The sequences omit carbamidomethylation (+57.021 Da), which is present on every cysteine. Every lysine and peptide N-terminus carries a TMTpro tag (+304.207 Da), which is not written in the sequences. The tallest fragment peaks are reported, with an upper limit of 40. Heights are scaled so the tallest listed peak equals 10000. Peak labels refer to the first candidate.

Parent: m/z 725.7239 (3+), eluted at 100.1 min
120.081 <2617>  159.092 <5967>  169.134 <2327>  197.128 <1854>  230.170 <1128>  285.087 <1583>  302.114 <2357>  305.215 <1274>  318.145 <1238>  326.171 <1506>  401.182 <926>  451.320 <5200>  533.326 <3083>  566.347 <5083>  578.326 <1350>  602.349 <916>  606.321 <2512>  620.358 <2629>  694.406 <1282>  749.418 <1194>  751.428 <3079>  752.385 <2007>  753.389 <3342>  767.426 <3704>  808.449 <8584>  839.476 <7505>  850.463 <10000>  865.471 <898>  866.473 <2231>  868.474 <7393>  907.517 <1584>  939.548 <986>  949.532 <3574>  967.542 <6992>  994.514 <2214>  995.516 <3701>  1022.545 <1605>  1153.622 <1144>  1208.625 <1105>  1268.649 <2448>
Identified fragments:
451.320,y1 +K
566.347,y2 +D
694.406,y3 +Q
751.428,y4 +G
808.449,y5 +G
907.517,y6 +V
1022.545,y7 +D
1208.625,y8 +W
533.326,b2 +N[+0.9840]I
620.358,b3 +S
767.426,b4 +F
868.474,b5 +T
967.542,b6 +V
1153.622,b7 +W
1268.649,b8 +D
602.349,b3-H2O
749.418,b4-H2O
850.463,b5-H2O
949.532,b6-H2O
939.548,a6
302.114,int. WD
401.182,int. VWD
120.081,imm. F
159.092,imm. W
305.215,whole tag
Sequence: N[+0.9840]ISFTVWDVGGQDK
Reliability: highly likely
Modifications: deamidation on N1 | Mass error: -0.3 ppm | Cleavages seen: 12 of 13 | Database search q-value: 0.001 | Measured neutral mass: 2174.150 Da

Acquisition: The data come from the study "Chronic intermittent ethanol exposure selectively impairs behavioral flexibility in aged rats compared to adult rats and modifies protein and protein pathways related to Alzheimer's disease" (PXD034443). The sample comes from Rattus norvegicus. Sample details: material: hippocampus; time: young adult (8 weeks old at start); tmt mix: ethanol gavage and water gavage rats; fraction: 4. Peptides were generated by digestion with trypsin. Spectra from Q Exactive HF.